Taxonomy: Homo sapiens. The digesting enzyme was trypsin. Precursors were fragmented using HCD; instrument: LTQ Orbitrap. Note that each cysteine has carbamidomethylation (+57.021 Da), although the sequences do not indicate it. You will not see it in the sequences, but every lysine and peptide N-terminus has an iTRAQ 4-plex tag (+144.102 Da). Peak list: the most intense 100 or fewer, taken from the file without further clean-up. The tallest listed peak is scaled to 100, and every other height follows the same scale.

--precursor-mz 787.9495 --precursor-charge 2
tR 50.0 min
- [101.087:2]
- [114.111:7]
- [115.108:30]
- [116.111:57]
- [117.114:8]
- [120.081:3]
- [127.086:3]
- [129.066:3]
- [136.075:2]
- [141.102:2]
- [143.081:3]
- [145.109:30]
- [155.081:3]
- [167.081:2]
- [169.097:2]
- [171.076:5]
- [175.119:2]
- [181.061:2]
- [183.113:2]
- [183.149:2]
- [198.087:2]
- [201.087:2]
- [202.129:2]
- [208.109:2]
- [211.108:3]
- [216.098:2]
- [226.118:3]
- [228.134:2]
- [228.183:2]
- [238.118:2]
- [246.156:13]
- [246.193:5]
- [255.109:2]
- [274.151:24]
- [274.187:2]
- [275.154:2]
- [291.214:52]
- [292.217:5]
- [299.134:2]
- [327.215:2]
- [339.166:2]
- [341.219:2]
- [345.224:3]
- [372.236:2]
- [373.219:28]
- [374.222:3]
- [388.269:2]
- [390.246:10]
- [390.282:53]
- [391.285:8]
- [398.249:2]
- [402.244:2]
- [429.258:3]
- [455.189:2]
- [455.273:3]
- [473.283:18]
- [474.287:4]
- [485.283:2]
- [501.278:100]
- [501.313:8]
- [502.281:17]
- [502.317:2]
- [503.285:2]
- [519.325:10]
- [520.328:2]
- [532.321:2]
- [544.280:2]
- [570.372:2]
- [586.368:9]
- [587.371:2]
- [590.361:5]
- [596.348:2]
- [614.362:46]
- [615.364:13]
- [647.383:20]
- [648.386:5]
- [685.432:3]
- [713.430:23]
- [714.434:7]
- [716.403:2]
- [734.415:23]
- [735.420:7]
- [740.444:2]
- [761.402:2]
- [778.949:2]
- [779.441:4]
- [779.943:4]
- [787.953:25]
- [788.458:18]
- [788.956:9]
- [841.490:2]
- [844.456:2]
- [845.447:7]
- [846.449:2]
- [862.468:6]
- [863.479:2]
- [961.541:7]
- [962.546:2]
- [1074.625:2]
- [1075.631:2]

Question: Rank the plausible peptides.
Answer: EVQLVQSGAEVK (prob. 99%)

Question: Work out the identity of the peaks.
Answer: 114.111: reporter ion | 115.108: reporter ion | 116.111: reporter ion | 117.114: reporter ion | 129.066: GA internal | 145.109: cleaved tag | 198.087: QS-18 internal | 201.087: AE internal | 216.098: QS internal | 228.134: VQ internal | 246.156: a1 | 274.151: b1 | 274.187: y1-17 | 275.154: b1+i | 291.214: y1 | 292.217: y1+i | 341.219: VQL internal | 345.224: a2 | 373.219: b2 | 374.222: b2+i | 390.282: y2 | 391.285: y2+i | 473.283: a3 | 474.287: a3+i | 501.278: b3 | 501.313: y3-18 | 502.281: b3+i | 502.317: y3-18+i | 503.285: b3+2i | 519.325: y3 | 520.328: y3+i | 586.368: a4 | 587.371: a4+i | 590.361: y4 | 596.348: b4-18 | 614.362: b4 | 615.364: b4+i | 647.383: y5 | 648.386: y5+i | 685.432: a5 | 713.430: b5 | 714.434: b5+i | 716.403: y6-18 | 734.415: y6 | 735.420: y6+i | 778.949: precursor-18(2+) | 779.441: precursor-17(2+) | 779.943: precursor-17(2+)+i | 787.953: precursor(2+) | 788.458: precursor(2+)+i | 788.956: precursor(2+)+2i | 841.490: b6 | 844.456: y7-18 | 845.447: y7-17 | 846.449: y7-17+i | 862.468: y7 | 863.479: y7+i | 961.541: y8 | 962.546: y8+i | 1074.625: y9 | 1075.631: y9+i

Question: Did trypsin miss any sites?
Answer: No missed sites.

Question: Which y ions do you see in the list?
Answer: y1, y2, y3, y4, y5, y6, y7, y8 and y9.

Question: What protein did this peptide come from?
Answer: Immunoglobulin heavy variable 5-10-1 (IGHV5-10-1, A0A0J9YXX1), residues 20 to 31 (shared; other genes: 2).